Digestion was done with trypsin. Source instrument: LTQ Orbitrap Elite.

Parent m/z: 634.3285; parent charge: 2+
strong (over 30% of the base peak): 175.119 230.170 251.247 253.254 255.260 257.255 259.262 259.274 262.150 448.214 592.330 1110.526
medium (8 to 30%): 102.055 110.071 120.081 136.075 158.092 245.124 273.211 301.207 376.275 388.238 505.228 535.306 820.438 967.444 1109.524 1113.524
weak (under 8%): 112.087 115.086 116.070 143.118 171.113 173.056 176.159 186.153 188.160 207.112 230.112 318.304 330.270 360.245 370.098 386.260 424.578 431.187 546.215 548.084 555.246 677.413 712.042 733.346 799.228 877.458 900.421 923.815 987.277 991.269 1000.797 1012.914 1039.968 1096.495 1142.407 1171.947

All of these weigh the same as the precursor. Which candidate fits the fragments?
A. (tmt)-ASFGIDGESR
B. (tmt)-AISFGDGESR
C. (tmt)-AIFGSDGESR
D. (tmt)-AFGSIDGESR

A fits best. Matched b and y ions per candidate: 11 for A, 7 for B, 7 for C and 8 for D.

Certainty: 99%
What each peak is: immonium E 102.055, immonium R-NH3 112.087, immonium F 120.081, y(1)-NH3 158.092, y(1) 175.119, tag ion 230.170, y(2)-NH3 245.124, y(2) 262.150, a(1) 273.211, b(1) 301.207, a(2) 360.245, b(2) 388.238, y(4)-NH3 431.187, y(4) 448.214, b(3) 535.306, y(5)-NH3 546.215, b(4) 592.330, y(7) 733.346, b(6) 820.438, b(7) 877.458, y(9) 967.444